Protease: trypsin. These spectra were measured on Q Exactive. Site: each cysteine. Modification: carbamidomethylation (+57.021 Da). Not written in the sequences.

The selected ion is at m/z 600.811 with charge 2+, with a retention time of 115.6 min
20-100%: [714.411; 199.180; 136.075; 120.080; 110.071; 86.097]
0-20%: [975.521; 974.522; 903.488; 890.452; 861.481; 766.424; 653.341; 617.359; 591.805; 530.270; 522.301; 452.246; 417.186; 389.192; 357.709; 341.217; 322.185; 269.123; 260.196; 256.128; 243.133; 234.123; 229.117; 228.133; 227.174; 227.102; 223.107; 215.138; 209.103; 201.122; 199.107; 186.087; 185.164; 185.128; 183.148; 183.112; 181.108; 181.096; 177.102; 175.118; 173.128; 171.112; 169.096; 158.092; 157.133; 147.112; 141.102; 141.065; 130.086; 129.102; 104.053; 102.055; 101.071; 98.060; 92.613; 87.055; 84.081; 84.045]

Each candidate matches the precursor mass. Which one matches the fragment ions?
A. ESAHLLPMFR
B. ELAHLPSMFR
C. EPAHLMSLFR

Best fit: C
b and y ions matched: 2 for A, 3 for B and 9 for C.

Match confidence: 0.99
Annotated peaks:
84.045 → E-18 immonium
86.097 → L/I immonium
102.055 → a1
104.053 → M immonium
110.071 → H immonium
120.080 → F immonium
141.102 → int(PA-28)
158.092 → y1-17
169.096 → int(PA)
173.128 → int(SL-28)
175.118 → y1
181.108 → int(AH-28)
183.112 → int(SL-18)
199.107 → a2
201.122 → int(SL)
209.103 → int(AH)
227.102 → b2
322.185 → y2
417.186 → b4-18
452.246 → y7^2
522.301 → y4
530.270 → b5-18
591.805 → precursor-18^2
653.341 → y5
766.424 → y6
903.488 → y7
974.522 → y8
Likely also present: LLNFPTIVER (2+), giving b2 227.174, b3 341.217, y5 617.359, y6 714.411, y7 861.481, y8 975.521